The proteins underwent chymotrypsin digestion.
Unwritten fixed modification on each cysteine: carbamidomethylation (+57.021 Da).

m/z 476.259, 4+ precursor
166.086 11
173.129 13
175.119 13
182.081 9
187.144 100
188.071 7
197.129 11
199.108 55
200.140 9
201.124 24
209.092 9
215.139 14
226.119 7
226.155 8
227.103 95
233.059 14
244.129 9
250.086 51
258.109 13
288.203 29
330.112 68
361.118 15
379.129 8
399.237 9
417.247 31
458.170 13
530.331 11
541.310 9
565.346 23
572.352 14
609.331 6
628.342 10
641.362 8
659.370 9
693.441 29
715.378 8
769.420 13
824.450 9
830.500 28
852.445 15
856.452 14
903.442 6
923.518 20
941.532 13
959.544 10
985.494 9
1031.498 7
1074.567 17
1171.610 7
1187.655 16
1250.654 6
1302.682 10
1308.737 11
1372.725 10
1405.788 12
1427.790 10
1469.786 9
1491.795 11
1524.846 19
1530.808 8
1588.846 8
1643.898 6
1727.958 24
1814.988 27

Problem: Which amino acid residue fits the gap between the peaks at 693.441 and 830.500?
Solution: The residue mass of histidine (H) is 137.059, which matches the gap of 137.059.

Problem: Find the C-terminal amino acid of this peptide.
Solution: Tyrosine [Y].

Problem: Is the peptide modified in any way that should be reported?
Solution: No, there is none to report.

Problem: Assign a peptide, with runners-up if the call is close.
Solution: SSIRGVDLDEHKKRVY
Estimated probability: 99%

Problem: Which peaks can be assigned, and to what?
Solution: y1 = 182.081; y4 = 565.346; y5 = 693.441; y6 = 830.500; y7 = 959.544; y8 = 1074.567; y9 = 1187.655; y10 = 1302.682; y14 = 1727.958; y15 = 1814.988; b7 = 715.378; y7-H2O = 941.532

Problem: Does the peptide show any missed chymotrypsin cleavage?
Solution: The enzyme failed to cut after L8, giving a count of 1.